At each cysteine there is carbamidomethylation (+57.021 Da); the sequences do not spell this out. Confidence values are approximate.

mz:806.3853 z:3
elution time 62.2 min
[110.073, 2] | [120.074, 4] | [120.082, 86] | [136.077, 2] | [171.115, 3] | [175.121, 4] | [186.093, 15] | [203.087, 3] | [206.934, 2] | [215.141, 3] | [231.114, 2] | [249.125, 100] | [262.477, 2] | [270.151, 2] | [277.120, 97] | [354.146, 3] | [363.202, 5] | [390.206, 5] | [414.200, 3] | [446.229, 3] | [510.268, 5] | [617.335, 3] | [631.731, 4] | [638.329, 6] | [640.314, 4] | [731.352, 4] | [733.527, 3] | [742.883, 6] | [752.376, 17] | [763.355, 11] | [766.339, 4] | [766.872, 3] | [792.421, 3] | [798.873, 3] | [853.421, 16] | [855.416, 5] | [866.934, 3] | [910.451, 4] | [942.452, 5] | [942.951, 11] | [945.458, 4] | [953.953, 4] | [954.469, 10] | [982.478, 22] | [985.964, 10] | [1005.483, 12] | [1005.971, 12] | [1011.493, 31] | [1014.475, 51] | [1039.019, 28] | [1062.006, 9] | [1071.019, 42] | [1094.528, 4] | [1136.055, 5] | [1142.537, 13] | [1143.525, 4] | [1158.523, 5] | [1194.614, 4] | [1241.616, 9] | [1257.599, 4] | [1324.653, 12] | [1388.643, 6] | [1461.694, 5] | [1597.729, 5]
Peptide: FELGSSSIAHMVM(+15.99)GTTNQFSTR
ID confidence: possible, 60%
Alternatives: FELGSSSIAHM(+15.99)VMGTTNQFSTR, unlikely, 35%
Source protein: Endoplasmic reticulum aminopeptidase 1 (ERAP1, Q9NZ08)
Location: 864-885
Fragment matches for the first candidate: 110.073 (immonium H) | 120.082 (immonium F) | 171.115 (internal LG) | 175.121 (y1) | 249.125 (a2) | 277.120 (b2) | 363.202 (y3) | 390.206 (b3) | 510.268 (y4) | 638.329 (y5) | 731.352 (y13-CH4SO²⁺) | 752.376 (y6) | 763.355 (y13²⁺) | 766.872 (y14-CH4SO²⁺) | 798.873 (y14²⁺) | 853.421 (y7) | 855.416 (y15²⁺) | 910.451 (y17-CH4SO²⁺) | 942.452 (y17²⁺) | 954.469 (y8) | 982.478 (y19-CH4SO²⁺) | 985.964 (y18²⁺) | 1005.971 (y19-NH3²⁺) | 1011.493 (y9) | 1014.475 (y19²⁺) | 1039.019 (y20-CH4SO²⁺) | 1062.006 (y20-H2O²⁺) | 1071.019 (y20²⁺) | 1094.528 (y10-CH4SO) | 1142.537 (b11-H2O) | 1158.523 (y10) | 1241.616 (b12-H2O) | 1257.599 (y11) | 1388.643 (y12) | 1461.694 (y13-CH4SO)

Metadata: Source organism: Homo sapiens. Digestion protease: trypsin. Ion dissociation was performed by HCD.